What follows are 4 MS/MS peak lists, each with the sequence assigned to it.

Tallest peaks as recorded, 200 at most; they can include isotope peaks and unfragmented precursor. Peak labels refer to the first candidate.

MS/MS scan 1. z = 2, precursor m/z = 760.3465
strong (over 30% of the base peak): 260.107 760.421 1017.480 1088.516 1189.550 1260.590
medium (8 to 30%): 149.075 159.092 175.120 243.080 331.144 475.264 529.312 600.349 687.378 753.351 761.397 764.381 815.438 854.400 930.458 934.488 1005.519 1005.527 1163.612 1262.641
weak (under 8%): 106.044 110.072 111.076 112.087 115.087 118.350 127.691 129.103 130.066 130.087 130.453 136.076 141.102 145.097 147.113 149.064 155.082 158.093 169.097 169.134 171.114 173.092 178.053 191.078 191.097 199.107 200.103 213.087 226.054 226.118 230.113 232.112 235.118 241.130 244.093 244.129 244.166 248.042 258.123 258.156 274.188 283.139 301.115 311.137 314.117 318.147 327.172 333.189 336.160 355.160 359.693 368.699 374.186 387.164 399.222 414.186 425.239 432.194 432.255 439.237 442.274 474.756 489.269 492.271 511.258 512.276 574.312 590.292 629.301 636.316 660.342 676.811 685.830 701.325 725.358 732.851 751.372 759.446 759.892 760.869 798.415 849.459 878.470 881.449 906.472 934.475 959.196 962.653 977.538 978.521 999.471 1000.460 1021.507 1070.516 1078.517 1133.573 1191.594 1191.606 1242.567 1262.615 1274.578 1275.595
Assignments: y8 at 1017.480, y11 at 1260.590, y9 at 1088.516, b2 at 260.107, y10 at 1189.550, y7 at 854.400, y4 at 475.264, y1 at 175.120, y6 at 753.351, b3 at 331.144, b2-NH3 at 243.080, y5 at 590.292, y2-H2O at 258.156, int. ATA-H2O at 226.118, int. TAY-H2O at 318.147, int. QA at 200.103, b4-H2O at 414.186, y1-NH3 at 158.093, int. ATA at 244.129, b4 at 432.194, int. AT at 173.092, int. QT at 230.113, int. AT-H2O at 155.082, immonium R-NH3 at 112.087, y11-H2O at 1242.567, b3-NH3 at 314.117, immonium Y at 136.076, a2 at 232.112, int. AT-CO at 145.097, y12-H2O^2+ at 685.830, int. TAY at 336.160
Call: MQATAYTYDAQTR (confidence 99%)
Elemental formula: C64H98N18O23S; Species: Streptomyces rimosus

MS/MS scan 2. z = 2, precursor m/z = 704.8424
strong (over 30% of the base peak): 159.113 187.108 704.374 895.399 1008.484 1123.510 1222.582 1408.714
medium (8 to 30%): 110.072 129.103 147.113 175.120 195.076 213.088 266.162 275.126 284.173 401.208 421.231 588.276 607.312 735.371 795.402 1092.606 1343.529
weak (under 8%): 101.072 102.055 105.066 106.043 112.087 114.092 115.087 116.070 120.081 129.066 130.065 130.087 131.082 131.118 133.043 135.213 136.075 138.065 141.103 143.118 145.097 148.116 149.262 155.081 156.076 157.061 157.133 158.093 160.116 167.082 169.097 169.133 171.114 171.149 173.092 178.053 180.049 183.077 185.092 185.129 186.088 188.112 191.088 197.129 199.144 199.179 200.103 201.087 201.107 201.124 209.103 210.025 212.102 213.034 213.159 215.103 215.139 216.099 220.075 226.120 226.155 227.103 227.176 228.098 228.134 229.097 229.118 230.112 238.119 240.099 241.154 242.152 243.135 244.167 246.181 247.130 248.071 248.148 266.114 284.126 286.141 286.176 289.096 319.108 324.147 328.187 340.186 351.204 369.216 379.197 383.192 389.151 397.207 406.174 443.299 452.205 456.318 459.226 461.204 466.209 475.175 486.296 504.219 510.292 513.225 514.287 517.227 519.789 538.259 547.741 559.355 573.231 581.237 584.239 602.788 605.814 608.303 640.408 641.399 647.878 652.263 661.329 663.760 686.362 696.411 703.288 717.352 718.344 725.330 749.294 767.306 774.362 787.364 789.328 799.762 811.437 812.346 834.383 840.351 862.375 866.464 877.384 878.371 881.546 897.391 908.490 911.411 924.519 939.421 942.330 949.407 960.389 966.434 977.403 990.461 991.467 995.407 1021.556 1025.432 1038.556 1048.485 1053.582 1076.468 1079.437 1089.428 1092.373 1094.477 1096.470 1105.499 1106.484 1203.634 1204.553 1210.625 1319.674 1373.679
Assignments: a2 at 159.113, b2 at 187.108, y8 at 1123.510, y9 at 1222.582, y6 at 895.399, y7 at 1008.484, y2 at 284.173, b4 at 401.208, y3 at 421.231, immonium H at 110.072, y2-H2O at 266.162, y1 at 147.113, y1-H2O at 129.103, y4 at 607.312, y5 at 735.371, int. HH at 275.126, b3 at 286.176, int. VD at 215.103, y8-H2O at 1105.499, y1-NH3 at 130.087, int. DL-CO at 201.124, immonium Q at 101.072, a2 isotope at 160.116, b2 isotope at 188.112, immonium C(cam) at 133.043, y5-NH3 at 718.344, int. C(+57.02)Q at 289.096, y10^2+ at 661.329, b2-H2O at 169.097, y6-NH3 at 878.371, y8-NH3 at 1106.484, b5 at 514.287, int. WHH at 461.204, int. C(+57.02)QW at 475.175, y9-H2O^2+ at 602.788, int. VV-CO at 171.149, int. VDL at 328.187, b4-H2O at 383.192, int. DL at 229.118, int. DLC(+57.02) at 389.151, int. QWH at 452.205, int. WH at 324.147, a5 at 486.296, y1 isotope at 148.116, y7-NH3 at 991.467, int. HH-CO at 247.130, int. VV at 199.144
Call: SVVDLC(+57.02)QWHHK (confidence 99%)
Elemental formula: C62H93N19O17S; Species: Streptomyces rimosus

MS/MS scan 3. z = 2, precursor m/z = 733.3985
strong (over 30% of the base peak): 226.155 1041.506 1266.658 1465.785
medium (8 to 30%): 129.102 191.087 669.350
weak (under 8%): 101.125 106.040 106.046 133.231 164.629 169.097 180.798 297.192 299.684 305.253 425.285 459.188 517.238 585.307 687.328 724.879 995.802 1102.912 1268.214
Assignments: y11 at 1041.506, p at 1465.785, y13 at 1266.658, int. PK at 226.155, y14^2+ at 669.350, b3 at 297.192, p-NH3^2+ at 724.879, int. AP at 169.097, b4 at 425.285, y12^2+ at 585.307
Call: KAPKPGEQQAAAGGR (confidence 90%)
Elemental formula: C61H104N22O20; Species: Streptomyces rimosus

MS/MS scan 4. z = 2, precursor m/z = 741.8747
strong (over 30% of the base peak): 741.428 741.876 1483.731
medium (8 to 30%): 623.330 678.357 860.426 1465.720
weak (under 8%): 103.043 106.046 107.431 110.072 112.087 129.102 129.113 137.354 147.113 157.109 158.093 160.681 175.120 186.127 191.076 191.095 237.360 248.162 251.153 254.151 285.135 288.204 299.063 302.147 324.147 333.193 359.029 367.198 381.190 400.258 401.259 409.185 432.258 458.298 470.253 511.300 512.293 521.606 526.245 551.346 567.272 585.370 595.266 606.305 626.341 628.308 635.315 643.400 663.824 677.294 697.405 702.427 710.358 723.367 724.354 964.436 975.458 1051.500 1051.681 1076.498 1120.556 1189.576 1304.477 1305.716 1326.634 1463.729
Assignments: p^2+ at 741.876, y9 at 860.426, b5 at 623.330, immonium H at 110.072, y4 at 432.258, y1 at 175.120, b10 at 1051.500, y13 at 1326.634, y1-H2O at 157.109, b5-NH3 at 606.305, y13^2+ at 663.824, y11 at 1076.498, y1-NH3 at 158.093, immonium R-NH3 at 112.087, b10^2+ at 526.245, b7-H2O^2+ at 367.198, y10 at 975.458, a1 at 129.113, y12 at 1189.576, y3-NH3 at 302.147
Call: RHLTDGAGQDLSGR (confidence 90%)
Elemental formula: C59H99N23O22; Species: Streptomyces rimosus

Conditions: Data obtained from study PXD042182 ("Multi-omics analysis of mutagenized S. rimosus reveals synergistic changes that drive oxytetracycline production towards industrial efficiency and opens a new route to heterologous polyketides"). The sample derives from Streptomyces rimosus subsp. rimosus. Protease for the digest: trypsin. The instrument in this experiment was Q Exactive HF. Fragments with a clear isotope pattern were recalculated as singly charged ions.